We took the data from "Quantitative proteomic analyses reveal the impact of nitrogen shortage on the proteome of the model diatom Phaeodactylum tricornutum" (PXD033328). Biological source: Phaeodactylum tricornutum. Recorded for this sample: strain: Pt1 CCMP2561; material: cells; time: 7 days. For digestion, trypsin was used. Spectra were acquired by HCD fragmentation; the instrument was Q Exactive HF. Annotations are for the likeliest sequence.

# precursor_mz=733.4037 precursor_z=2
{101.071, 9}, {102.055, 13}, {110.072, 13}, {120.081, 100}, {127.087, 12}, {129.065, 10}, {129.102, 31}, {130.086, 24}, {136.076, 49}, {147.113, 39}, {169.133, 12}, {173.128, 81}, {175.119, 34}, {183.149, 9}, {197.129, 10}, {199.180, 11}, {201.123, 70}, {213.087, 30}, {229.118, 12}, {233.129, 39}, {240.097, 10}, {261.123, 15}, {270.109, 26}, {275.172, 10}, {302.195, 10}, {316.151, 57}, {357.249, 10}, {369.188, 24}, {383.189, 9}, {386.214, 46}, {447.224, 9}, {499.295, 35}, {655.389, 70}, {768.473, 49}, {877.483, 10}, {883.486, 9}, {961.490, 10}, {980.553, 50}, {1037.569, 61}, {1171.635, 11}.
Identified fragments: {"175.119": "y1", "386.214": "y3", "499.295": "y4", "655.389": "y6", "768.473": "y7", "883.486": "y8", "980.553": "y9", "1037.569": "y10", "201.123": "b2", "316.151": "b3", "369.188": "y3-NH3", "173.128": "a2", "213.087": "int. PD", "229.118": "int. LD", "270.109": "int. GPD", "383.189": "int. DLGP"}
What it could be:
1) SLDLGPDIGVLPNR (99%)
Modified residues: none
Elemental formula: C64H108N18O21
Calculated monoisotopic mass: 1464.7936 Da
Intensity explained: 58%
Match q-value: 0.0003
From protein: Uncharacterized protein (PTTT1_LOCUS29383, A0A8J9S9K5)
Organism: Phaeodactylum tricornutum
Precursor neutral mass: 1464.793 Da
Order taken from the database: S1-L2, G9-V10, P12-N13